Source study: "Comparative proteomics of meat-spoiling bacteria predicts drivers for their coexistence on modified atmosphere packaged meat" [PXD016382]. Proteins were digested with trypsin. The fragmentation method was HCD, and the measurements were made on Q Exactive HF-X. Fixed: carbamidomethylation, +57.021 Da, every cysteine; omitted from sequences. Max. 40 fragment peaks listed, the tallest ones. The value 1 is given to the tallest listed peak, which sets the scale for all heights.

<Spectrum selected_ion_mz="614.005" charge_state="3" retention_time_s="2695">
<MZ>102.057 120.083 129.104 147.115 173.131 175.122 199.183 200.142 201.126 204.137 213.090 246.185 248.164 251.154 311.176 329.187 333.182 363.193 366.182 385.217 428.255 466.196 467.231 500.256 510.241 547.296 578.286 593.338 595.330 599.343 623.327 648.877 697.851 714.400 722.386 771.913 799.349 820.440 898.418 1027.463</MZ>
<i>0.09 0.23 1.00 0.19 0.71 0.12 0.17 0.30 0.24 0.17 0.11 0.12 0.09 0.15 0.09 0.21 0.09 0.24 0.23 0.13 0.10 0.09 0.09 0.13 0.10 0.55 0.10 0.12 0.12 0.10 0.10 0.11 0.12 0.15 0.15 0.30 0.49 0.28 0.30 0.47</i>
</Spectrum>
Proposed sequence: SIPN(deam)MVVIRPADGNEVK (strong)
PTMs: deamidation on N4 | Theoretical neutral mass: 1838.9560 Da | Intensity explained: 44% | Bond coverage: 7 of 16 | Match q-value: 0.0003 | Residues whose order the peaks leave open: S1-I2, V7-E15
Marked peaks:
m/z 129.10: y1-H2O
m/z 173.13: a2
m/z 547.30: y15+++
m/z 771.91: y14++
m/z 820.44: y15++
m/z 201.13: b2
m/z 147.12: y1
m/z 714.40: y13++
m/z 246.19: y2
m/z 648.88: y12++
m/z 599.34: y11++
m/z 102.06: imm E